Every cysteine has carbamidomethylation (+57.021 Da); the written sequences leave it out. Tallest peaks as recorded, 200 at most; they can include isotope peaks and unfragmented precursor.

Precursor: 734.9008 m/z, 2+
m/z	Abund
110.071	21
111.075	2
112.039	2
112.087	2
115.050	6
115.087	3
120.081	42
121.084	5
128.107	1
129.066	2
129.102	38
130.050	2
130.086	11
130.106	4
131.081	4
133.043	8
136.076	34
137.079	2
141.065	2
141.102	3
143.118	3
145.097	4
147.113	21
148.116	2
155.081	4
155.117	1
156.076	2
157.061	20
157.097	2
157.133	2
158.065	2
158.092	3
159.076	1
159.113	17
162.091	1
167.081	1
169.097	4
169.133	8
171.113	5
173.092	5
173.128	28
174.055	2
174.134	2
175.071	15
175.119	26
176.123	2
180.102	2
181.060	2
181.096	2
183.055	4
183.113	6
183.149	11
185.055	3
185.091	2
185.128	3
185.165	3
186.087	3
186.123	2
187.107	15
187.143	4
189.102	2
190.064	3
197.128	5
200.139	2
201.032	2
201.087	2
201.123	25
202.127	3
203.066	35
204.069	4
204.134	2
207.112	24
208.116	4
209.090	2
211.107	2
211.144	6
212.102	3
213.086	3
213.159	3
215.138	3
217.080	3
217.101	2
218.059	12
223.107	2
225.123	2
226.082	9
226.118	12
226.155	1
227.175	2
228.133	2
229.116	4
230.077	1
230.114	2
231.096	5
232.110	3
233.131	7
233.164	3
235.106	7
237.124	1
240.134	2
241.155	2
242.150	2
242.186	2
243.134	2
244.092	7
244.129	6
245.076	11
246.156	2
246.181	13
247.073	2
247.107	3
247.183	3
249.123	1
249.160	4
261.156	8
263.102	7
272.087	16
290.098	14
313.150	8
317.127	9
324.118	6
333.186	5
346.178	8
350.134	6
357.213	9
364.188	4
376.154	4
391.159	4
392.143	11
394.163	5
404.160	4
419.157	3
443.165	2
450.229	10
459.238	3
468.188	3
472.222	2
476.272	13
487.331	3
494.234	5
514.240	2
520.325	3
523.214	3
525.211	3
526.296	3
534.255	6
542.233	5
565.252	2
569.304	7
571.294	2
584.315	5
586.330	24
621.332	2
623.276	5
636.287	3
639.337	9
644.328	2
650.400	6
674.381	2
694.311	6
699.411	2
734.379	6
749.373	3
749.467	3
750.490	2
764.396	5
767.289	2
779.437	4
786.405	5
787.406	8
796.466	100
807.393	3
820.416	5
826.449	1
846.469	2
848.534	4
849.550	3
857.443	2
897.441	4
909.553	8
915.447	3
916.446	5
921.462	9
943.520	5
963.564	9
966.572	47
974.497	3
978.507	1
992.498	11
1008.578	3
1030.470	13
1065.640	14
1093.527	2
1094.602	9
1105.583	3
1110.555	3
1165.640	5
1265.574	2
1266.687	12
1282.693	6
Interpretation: SVGCVGLPLPGVSAR
Probability correct: 0.99
Monoisotopic mass: 1467.7868 Da; Mass error: +0.2 ppm; Bonds covered: 11 of 14; Observed mass: 1467.787 Da; Residues whose order the peaks leave open: S1-V2, P10-V12
Interpreted peaks: y8 (796.466), y10 (966.572), y1 (175.119), y6 (586.330), a2 (159.113), b2 (187.107), y11 (1065.640), b3-H2O (226.118), int(VGC) (317.127), imm C(cam) (133.043), y9 (909.553), y6-NH3 (569.304), b3 (244.129), y13 (1282.693), b6-H2O (542.233), y3 (333.186), b2-H2O (169.097), b4 (404.160), y8-NH3 (779.437), y1-NH3 (158.092), y2 (246.156), y7 (699.411), y1+i (176.123), imm R-NH3 (112.087)

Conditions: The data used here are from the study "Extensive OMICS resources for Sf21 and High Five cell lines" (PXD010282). Species in the dataset: Spodoptera frugiperda and Trichoplusia ni. Digested with trypsin. These are deconvoluted peaks, so an ion of higher charge, the precursor included, can appear at its 1+ m/z.